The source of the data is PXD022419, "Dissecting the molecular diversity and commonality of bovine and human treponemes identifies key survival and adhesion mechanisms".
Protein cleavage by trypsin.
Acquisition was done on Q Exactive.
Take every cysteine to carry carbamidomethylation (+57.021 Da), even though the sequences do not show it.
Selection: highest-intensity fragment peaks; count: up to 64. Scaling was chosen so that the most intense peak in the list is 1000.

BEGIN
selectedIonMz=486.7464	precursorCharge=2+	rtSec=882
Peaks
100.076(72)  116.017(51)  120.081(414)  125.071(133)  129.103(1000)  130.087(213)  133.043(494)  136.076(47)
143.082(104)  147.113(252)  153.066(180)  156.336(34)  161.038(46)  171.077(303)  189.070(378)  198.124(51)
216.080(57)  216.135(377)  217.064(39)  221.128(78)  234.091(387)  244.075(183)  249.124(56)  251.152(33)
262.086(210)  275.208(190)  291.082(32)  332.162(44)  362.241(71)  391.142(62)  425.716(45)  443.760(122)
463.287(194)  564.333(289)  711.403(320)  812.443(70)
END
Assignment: CTFTTSKK
Estimated confidence: confident
PTMs: only the fixed ones
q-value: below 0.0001
Protein: Trigger factor (tig, A0AAE6M8H5)
Order not shown by the fragments: none
Peaks accounted for:
- 120.081: immonium F
- 129.103: y1-H2O
- 130.087: y1-NH3
- 133.043: a1
- 147.113: y1
- 198.124: internal SK-H2O
- 216.135: internal SK
- 221.128: internal TF-CO
- 234.091: a2
- 244.075: b2-H2O
- 249.124: internal TF
- 262.086: b2
- 275.208: y2
- 362.241: y3
- 391.142: b3-H2O
- 463.287: y4
- 564.333: y5
- 711.403: y6
- 812.443: y7